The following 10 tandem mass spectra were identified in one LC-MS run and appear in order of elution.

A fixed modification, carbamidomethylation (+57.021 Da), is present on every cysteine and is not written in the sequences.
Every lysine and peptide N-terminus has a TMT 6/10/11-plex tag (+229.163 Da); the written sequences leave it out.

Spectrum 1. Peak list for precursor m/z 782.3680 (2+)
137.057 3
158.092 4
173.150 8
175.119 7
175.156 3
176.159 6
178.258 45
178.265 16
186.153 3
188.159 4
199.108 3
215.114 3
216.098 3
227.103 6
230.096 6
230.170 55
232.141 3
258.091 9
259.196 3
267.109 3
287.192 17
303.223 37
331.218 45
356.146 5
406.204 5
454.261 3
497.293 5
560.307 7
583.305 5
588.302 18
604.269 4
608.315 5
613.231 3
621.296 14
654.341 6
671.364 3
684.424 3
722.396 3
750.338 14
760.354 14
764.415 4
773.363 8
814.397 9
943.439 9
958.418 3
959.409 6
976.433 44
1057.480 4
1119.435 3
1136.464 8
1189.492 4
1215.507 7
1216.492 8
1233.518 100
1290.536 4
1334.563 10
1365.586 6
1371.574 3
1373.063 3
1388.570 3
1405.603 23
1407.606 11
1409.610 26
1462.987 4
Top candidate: TPCPEENTSSGR
P(correct): 99%
Theoretical neutral mass: 1562.7198 Da | Bonds covered: 9 of 11 | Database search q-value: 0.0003 | Precursor neutral mass: 1562.721 Da
Marked peaks: 158.092 (y1-NH3), 175.119 (y1), 199.108 (int(PE-CO)), 215.114 (y2-NH3), 216.098 (int(NT)), 227.103 (int(PE)), 230.096 (int(PC-CO)), 230.170 (intact tag), 232.141 (y2), 258.091 (int(PC)), 303.223 (a1), 331.218 (b1), 356.146 (int(PEE)), 406.204 (y4), 560.307 (a3), 588.302 (b3), 604.269 (y6-NH3), 613.231 (int(PCPEE)), 621.296 (y6), 750.338 (y7), 773.363 (precursor-H2O^2), 814.397 (b5), 943.439 (b6), 958.418 (y9-H2O), 959.409 (y9-NH3), 976.433 (y9), 1057.480 (b7), 1119.435 (y10-NH3), 1136.464 (y10), 1215.507 (y11-H2O), 1216.492 (y11-NH3), 1233.518 (y11)

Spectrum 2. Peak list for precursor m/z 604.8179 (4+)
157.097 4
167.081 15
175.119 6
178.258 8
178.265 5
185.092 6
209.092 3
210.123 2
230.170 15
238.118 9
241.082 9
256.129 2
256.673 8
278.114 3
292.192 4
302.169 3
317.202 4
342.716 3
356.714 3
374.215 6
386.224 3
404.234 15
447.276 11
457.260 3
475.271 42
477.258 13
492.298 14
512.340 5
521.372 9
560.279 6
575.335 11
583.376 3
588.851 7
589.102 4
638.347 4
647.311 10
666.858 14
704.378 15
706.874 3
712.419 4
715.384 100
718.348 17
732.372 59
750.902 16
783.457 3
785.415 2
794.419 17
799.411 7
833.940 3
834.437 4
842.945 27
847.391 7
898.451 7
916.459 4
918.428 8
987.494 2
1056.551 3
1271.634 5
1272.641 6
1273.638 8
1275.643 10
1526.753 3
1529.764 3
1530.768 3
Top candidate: SSAQEPSAPGKAEASGEQAR
P(correct): 99%
Theoretical neutral mass: 2415.2396 Da | Bonds covered: 16 of 19 | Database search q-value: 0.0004 | Precursor neutral mass: 2415.242 Da
Marked peaks: 157.097 (int(PS-CO)), 167.081 (int(PS-H2O)), 175.119 (y1), 185.092 (int(PS)), 230.170 (intact tag), 238.118 (int(PSA-H2O)), 256.129 (int(PSA)), 317.202 (b1), 374.215 (y3), 386.224 (b2-H2O), 404.234 (b2), 447.276 (a3), 457.260 (b3-H2O), 475.271 (b3), 477.258 (y12^3), 512.340 (int(PGK)), 560.279 (y5), 583.376 (int(APGK)), 638.347 (y10^2), 647.311 (y6), 666.858 (y11^2), 704.378 (a5), 706.874 (y12-NH3^2), 712.419 (int(PGKAE)), 715.384 (y12^2), 718.348 (y7), 732.372 (b5), 750.902 (y13^2), 783.457 (int(PGKAEA)), 785.415 (y14-H2O^2), 794.419 (y14^2), 833.940 (y15-H2O^2), 834.437 (y15-NH3^2), 842.945 (y15^2), 847.391 (y8), 898.451 (b7-H2O), 916.459 (b7), 918.428 (y9), 987.494 (b8)

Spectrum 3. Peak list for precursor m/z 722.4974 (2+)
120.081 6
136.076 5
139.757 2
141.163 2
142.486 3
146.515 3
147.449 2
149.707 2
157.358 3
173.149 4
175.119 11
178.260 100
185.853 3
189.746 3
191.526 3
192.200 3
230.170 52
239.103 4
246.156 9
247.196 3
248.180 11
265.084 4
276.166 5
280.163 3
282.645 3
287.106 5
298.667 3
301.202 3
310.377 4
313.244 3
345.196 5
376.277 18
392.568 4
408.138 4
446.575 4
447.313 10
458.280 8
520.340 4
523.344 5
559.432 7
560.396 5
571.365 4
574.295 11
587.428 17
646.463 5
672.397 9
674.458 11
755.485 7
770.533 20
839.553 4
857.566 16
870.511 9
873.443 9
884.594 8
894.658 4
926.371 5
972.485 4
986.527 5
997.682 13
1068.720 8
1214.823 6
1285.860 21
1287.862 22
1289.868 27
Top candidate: KSPLLAK
P(correct): 95%
Theoretical neutral mass: 1442.9793 Da | Bonds covered: 5 of 6 | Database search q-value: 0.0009 | Precursor neutral mass: 1442.980 Da
Marked peaks: 230.170 (intact tag), 376.277 (y1), 447.313 (y2), 559.432 (a1), 560.396 (y3), 587.428 (b1), 646.463 (a2), 674.458 (b2), 770.533 (y5), 839.553 (y6-H2O), 857.566 (y6), 884.594 (b4), 997.682 (b5), 1068.720 (b6)

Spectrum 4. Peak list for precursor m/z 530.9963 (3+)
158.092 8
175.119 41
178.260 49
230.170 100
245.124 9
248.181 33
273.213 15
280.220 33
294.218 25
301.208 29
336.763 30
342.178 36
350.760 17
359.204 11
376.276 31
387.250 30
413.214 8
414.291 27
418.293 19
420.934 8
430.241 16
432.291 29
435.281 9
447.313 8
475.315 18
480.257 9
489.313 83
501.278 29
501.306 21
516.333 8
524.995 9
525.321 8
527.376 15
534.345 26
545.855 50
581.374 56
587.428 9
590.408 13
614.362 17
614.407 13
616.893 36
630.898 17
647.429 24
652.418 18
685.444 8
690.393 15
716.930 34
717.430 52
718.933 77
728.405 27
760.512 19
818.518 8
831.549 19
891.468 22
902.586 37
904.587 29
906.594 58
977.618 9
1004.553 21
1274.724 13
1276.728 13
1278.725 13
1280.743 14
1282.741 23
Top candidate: KLYNIAAPSR
P(correct): 99%
Theoretical neutral mass: 1589.9659 Da | Bonds covered: 8 of 9 | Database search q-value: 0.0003 | Precursor neutral mass: 1589.967 Da
Marked peaks: 158.092 (y1-NH3), 175.119 (y1), 230.170 (intact tag), 245.124 (y2-NH3), 294.218 (b1^2), 342.178 (y3-NH3), 350.760 (b2^2), 359.204 (y3), 413.214 (y4-NH3), 430.241 (y4), 432.291 (b3^2), 489.313 (b4^2), 501.278 (y5), 524.995 (precursor-H2O^3), 525.321 (precursor-NH3^3), 545.855 (b5^2), 581.374 (b6^2), 587.428 (b1), 614.362 (y6), 616.893 (b7^2), 728.405 (y7), 891.468 (y8), 977.618 (b4), 1004.553 (y9)

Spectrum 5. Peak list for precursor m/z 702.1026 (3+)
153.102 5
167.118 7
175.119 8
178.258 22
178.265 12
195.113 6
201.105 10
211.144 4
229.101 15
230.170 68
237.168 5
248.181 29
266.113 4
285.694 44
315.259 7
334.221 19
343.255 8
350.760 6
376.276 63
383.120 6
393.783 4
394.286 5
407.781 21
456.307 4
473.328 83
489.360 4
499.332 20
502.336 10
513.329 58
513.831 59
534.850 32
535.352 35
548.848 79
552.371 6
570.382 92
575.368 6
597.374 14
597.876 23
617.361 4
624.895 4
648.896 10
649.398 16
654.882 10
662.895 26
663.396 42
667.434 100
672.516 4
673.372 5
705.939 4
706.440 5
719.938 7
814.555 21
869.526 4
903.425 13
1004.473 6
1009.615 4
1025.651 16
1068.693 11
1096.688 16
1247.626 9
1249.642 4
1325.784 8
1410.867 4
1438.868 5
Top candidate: LKNPNAPMLPPPK
P(correct): 99%
Theoretical neutral mass: 2103.2847 Da | Bonds covered: 12 of 12 | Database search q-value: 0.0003 | Precursor neutral mass: 2103.286 Da
Marked peaks: 167.118 (int(PP-CO)), 195.113 (int(PP)), 201.105 (int(PM-CO)), 211.144 (int(LP)), 229.101 (int(PM)), 230.170 (intact tag), 237.168 (y2^2), 285.694 (y3^2), 315.259 (a1), 334.221 (y4^2), 343.255 (b1), 350.760 (b2^2), 376.276 (y1), 407.781 (b3^2), 456.307 (b4^2), 473.328 (y2), 513.329 (b5^2), 513.831 (b5^2 M+1), 548.848 (b6^2), 552.371 (y3-H2O), 570.382 (y3), 597.374 (b7^2), 662.895 (b8^2), 667.434 (y4), 672.516 (a2), 814.555 (b3), 1025.651 (b5), 1068.693 (a6), 1096.688 (b6)
Likely also present: GLGTDDDTLIR, 2+, precursor 702.88. Ions: 175.119 (y1), 502.336 (y4), 617.361 (y5), 673.372 (b5), 903.425 (b7), 1004.473 (b8)

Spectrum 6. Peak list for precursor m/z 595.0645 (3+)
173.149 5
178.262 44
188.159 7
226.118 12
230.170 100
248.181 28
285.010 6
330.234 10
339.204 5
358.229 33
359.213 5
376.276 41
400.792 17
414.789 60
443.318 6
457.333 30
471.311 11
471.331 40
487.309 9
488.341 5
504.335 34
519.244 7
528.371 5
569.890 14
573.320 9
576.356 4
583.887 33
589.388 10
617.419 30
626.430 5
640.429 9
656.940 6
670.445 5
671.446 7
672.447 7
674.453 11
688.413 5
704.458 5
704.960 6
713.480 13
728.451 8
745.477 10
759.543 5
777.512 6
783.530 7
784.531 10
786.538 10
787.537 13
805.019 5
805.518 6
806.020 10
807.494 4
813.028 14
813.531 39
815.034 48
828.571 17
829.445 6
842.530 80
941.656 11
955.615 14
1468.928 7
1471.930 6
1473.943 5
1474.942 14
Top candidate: QLKLPQIQK
P(correct): 99%
Theoretical neutral mass: 1782.1700 Da | Bonds covered: 8 of 8 | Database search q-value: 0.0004 | Precursor neutral mass: 1782.172 Da
Marked peaks: 226.118 (int(PQ)), 230.170 (intact tag), 330.234 (a1), 339.204 (int(LPQ)), 358.229 (b1), 376.276 (y1), 414.789 (b3^2), 443.318 (a2), 471.311 (b2), 471.331 (b4^2), 487.309 (y2-NH3), 504.335 (y2), 583.887 (b6^2), 589.388 (precursor-NH3^3), 617.419 (y3), 640.429 (b7^2), 656.940 (y7^2), 704.458 (b8^2), 704.960 (b8^2 M+1), 713.480 (y8^2), 728.451 (y4-NH3), 745.477 (y4), 828.571 (b3), 842.530 (y5), 941.656 (b4), 955.615 (y6)

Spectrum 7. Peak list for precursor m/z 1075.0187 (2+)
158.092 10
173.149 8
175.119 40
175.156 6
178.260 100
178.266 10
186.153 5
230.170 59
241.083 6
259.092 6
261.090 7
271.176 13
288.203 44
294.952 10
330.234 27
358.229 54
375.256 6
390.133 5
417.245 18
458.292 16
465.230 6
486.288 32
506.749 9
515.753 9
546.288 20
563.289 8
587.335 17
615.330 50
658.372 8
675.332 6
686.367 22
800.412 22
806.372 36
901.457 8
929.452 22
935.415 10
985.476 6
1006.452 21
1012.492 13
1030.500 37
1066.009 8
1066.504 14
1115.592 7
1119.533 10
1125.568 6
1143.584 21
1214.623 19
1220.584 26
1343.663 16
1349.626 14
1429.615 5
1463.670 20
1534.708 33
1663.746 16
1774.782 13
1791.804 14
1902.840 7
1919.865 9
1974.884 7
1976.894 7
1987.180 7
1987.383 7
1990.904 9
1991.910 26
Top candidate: QQEANETLAEMEEELR
P(correct): 99%
Theoretical neutral mass: 2148.0208 Da | Bonds covered: 15 of 15 | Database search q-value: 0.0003 | Precursor neutral mass: 2148.023 Da
Marked peaks: 158.092 (y1-NH3), 175.119 (y1), 230.170 (intact tag), 241.083 (int(EE-H2O)), 259.092 (int(EE)), 261.090 (int(EM)), 271.176 (y2-NH3), 288.203 (y2), 330.234 (a1), 358.229 (b1), 390.133 (int(EME)), 417.245 (y3), 458.292 (a2), 486.288 (b2), 546.288 (y4), 587.335 (a3), 615.330 (b3), 658.372 (a4), 675.332 (y5), 686.367 (b4), 800.412 (b5), 806.372 (y6), 901.457 (a6), 929.452 (b6), 935.415 (y7), 1006.452 (y8), 1012.492 (b7-H2O), 1030.500 (b7), 1066.009 (precursor-H2O^2), 1066.504 (precursor-NH3^2), 1115.592 (a8), 1119.533 (y9), 1125.568 (b8-H2O), 1143.584 (b8), 1214.623 (b9), 1220.584 (y10), 1343.663 (b10), 1349.626 (y11), 1463.670 (y12), 1534.708 (y13), 1663.746 (y14), 1774.782 (y15-NH3), 1791.804 (y15)

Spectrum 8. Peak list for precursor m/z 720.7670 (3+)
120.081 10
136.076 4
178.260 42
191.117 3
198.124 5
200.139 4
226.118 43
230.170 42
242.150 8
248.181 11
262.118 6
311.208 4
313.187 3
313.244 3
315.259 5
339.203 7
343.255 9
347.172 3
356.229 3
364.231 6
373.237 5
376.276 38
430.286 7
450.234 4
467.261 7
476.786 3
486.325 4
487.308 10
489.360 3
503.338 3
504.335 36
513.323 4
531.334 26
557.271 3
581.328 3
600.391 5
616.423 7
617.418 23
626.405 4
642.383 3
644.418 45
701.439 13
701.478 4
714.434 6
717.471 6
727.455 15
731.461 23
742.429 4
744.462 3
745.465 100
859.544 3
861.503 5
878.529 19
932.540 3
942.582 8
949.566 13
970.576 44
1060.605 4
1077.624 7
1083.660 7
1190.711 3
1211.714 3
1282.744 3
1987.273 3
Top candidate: LSTITPQIQAFNLQK
P(correct): 99%
Theoretical neutral mass: 2159.2720 Da | Bonds covered: 13 of 14 | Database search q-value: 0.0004 | Precursor neutral mass: 2159.279 Da
Marked peaks: 120.081 (immonium F), 198.124 (int(PQ-CO)), 226.118 (int(PQ)), 230.170 (intact tag), 242.150 (int(QI)), 262.118 (int(FN)), 313.187 (int(IQA)), 315.259 (a1), 339.203 (int(PQI)), 343.255 (b1), 347.172 (int(QAF)), 376.276 (y1), 430.286 (b2), 467.261 (int(PQIQ)), 486.325 (y2-H2O), 487.308 (y2-NH3), 503.338 (a3), 504.335 (y2), 513.323 (b3-H2O), 531.334 (b3), 600.391 (y3-NH3), 616.423 (a4), 617.418 (y3), 626.405 (b4-H2O), 644.418 (b4), 714.434 (y4-NH3), 717.471 (a5), 727.455 (b5-H2O), 731.461 (y4), 745.465 (b5), 861.503 (y5-NH3), 878.529 (y5), 932.540 (y6-NH3), 942.582 (a7), 949.566 (y6), 970.576 (b7), 1060.605 (y7-NH3), 1077.624 (y7), 1083.660 (b8), 1190.711 (y8), 1211.714 (b9)

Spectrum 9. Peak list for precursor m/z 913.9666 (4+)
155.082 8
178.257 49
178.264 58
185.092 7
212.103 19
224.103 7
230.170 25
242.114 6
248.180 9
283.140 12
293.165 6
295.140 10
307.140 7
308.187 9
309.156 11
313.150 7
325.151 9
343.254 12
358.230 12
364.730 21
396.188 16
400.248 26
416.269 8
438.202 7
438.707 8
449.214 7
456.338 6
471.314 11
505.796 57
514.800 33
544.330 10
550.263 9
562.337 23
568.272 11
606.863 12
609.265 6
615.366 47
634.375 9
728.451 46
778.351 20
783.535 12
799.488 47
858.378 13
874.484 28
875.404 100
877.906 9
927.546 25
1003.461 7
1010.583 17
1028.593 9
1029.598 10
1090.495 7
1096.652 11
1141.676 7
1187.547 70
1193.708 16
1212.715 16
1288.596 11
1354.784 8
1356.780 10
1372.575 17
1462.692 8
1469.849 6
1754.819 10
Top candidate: SVAGALAQTLAAATTPGSTPGPGSATPSQPPATCSSR
P(correct): 90%
Theoretical neutral mass: 3651.8365 Da | Bonds covered: 17 of 36 | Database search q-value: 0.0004 | Precursor neutral mass: 3651.837 Da
Marked peaks: 155.082 (int(PG)), 185.092 (int(PS)), 212.103 (int(GPG)), 224.103 (int(PGS-H2O)), 230.170 (intact tag), 242.114 (int(PGS)), 295.140 (int(PSQ-H2O)), 309.156 (int(PGPG)), 313.150 (int(PSQ)), 396.188 (int(PGPGS)), 416.269 (b2), 438.202 (y8^2), 544.330 (b4), 615.366 (b5), 728.451 (b6), 778.351 (y7), 799.488 (b7), 858.378 (y8-NH3), 875.404 (y8), 877.906 (y18^2), 927.546 (b8), 1003.461 (y9), 1010.583 (b9-H2O), 1028.593 (b9), 1029.598 (b9 M+1), 1090.495 (y10), 1141.676 (b10), 1187.547 (y11), 1212.715 (b11), 1288.596 (y12), 1354.784 (b13), 1754.819 (y18)

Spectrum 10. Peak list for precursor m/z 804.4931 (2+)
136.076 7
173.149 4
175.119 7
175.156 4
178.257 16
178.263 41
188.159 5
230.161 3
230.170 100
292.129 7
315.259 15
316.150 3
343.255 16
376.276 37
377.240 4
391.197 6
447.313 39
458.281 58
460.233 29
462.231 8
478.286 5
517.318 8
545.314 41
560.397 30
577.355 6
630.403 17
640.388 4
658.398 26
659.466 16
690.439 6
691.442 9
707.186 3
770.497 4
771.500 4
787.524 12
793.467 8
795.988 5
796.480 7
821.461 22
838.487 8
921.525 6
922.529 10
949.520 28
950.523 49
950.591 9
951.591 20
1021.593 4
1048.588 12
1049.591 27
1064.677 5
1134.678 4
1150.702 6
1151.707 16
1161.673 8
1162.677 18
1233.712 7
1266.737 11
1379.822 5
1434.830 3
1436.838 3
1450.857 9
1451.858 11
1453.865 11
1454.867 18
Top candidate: LDSIYQVLAK
P(correct): 99%
Theoretical neutral mass: 1606.9700 Da | Bonds covered: 9 of 9 | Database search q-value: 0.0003 | Precursor neutral mass: 1606.972 Da
Marked peaks: 136.076 (immonium Y), 230.170 (intact tag), 292.129 (int(YQ)), 315.259 (a1), 316.150 (int(DSI)), 343.255 (b1), 376.276 (y1), 391.197 (int(YQV)), 447.313 (y2), 458.281 (b2), 517.318 (a3), 545.314 (b3), 560.397 (y3), 630.403 (a4), 640.388 (b4-H2O), 658.398 (b4), 659.466 (y4), 770.497 (y5-NH3), 787.524 (y5), 793.467 (a5), 821.461 (b5), 921.525 (a6), 949.520 (b6), 950.591 (y6), 1048.588 (b7), 1150.702 (y8), 1161.673 (b8)

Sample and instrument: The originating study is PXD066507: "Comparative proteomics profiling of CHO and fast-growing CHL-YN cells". Sample origin: Cricetulus griseus. The study compares the proteomes of antibody-producing Chinese hamster lung (CHL-YN) cells, antibody-producing CHO-K1 cells and Chinese hamster lung tissue. The aim is to find which features of the fast-growing CHL-YN host come from the tissue and which are unique to the cell line. Biological triplicates of each group were TMT10plex-labelled, pooled and fractionated into 24 fractions, so each run holds all groups. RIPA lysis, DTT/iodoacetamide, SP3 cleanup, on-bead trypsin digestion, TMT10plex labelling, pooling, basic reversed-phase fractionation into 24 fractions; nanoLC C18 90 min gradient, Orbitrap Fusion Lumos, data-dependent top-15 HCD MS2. The protein sample was treated with trypsin for digestion. Fragmentation: HCD; instrument: Orbitrap Fusion Lumos.